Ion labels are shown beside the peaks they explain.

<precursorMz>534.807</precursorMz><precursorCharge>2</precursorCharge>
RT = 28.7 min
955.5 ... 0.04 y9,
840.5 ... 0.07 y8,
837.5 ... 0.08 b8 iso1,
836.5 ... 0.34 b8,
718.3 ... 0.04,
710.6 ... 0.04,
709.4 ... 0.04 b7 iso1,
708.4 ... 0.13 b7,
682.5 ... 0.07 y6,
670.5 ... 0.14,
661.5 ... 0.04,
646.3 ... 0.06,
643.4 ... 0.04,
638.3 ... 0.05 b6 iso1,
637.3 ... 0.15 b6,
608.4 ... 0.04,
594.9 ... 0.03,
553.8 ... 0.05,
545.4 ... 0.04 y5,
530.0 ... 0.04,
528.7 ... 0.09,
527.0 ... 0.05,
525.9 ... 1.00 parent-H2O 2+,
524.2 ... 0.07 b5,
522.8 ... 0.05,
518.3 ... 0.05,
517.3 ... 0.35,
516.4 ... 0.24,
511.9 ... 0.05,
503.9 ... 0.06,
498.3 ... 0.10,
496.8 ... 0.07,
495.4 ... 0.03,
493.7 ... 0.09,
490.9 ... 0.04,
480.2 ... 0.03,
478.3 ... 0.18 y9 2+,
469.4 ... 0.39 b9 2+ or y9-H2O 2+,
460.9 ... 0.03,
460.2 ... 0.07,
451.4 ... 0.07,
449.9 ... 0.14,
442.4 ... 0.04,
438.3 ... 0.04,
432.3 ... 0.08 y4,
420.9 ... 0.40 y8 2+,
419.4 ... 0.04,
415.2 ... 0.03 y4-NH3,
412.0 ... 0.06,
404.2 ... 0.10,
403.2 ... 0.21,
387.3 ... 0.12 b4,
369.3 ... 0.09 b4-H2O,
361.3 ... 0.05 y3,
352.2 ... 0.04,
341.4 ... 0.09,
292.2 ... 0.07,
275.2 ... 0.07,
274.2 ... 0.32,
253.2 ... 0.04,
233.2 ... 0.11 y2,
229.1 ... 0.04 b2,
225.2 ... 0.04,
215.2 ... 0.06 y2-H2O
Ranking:
1. IDGTHIAKTL	almost certain, 99%
Mods: none; From protein: Glucose-6-phosphate isomerase (GPI, P06744); Protein's organism: Homo sapiens; Residues whose order the peaks leave open: G3-T4, T9-L10

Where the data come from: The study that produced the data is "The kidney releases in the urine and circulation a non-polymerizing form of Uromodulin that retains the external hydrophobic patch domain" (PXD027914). In terms of species, the sample is from Homo sapiens. Sample details: method: Orbitrap Fusion Lumos, chymotrypsin digest, CID. enzyme=chymotrypsin. Precursors were fragmented using CID. Low-resolution MS/MS; allow 0.5 m/z on fragment masses.